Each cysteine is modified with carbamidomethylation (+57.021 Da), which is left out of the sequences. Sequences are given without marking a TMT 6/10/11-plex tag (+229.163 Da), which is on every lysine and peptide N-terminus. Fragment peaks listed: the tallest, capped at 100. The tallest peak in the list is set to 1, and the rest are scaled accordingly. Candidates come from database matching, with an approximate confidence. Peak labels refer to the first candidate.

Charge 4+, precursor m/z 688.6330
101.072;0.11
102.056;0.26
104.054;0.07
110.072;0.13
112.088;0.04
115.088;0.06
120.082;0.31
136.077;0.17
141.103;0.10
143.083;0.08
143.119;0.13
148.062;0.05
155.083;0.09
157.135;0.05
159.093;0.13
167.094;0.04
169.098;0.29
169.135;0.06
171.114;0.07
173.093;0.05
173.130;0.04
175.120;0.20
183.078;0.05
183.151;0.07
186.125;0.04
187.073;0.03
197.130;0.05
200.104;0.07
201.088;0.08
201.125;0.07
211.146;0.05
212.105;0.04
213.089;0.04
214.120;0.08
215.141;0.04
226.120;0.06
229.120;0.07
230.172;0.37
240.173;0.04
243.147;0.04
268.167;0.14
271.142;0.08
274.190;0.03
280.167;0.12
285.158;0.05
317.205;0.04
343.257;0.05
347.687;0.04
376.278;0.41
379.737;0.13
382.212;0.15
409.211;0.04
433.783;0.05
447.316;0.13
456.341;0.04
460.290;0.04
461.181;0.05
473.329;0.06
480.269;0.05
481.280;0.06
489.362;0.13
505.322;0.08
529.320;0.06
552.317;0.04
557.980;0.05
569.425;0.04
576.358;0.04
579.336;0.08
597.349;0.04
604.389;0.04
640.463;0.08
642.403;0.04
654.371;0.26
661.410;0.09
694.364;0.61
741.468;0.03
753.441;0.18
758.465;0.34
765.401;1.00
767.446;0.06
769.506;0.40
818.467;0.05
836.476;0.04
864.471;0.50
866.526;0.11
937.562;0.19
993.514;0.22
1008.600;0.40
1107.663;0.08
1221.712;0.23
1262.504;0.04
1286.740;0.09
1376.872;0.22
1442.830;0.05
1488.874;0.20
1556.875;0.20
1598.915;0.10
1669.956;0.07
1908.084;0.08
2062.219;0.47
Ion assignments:
101.072: Q immonium
102.056: E immonium
110.072: H immonium
112.088: R-NH3 immonium
136.077: Y immonium
175.120: y1
230.172: tag ion
268.167: internal PAV
271.142: internal AAQ
285.158: internal AVN
317.205: b1
382.212: internal PAVN
460.290: y4
480.269: b2
481.280: internal PAVNV
552.317: internal PAVNVA
579.336: b3
597.349: y5
654.371: y6
694.364: b4
753.441: y7
765.401: b5
836.476: a6
864.471: b6
866.526: y8
937.562: y9
993.514: b7
1008.600: y10
1107.663: y11
1221.712: y12
1488.874: y15
1598.915: y16-H2O
1669.956: y17-H2O
Possible peptides:
1. SYVDAVEAAQPAVNVAALVGHTALR (99%)
PTMs: only the fixed ones; Molecular formula: C119[13C]4H200N33[15N]O37; Error: +4.0 ppm; Cleavages seen: 18 of 24; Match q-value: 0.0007; Protein match: D-aminoacylase (H16_B1209, Q0K1X5); Residues: 129-153; Neutral mass: 2750.503 Da

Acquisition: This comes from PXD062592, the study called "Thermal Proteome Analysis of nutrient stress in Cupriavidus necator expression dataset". Species sampled: Cupriavidus necator H16. Sample conditions: strain: H16; material: cells. Protein cleavage by trypsin. What were the spectra measured on? Q Exactive. Fragment peaks have been charge-reduced to 1+ wherever their charge could be determined.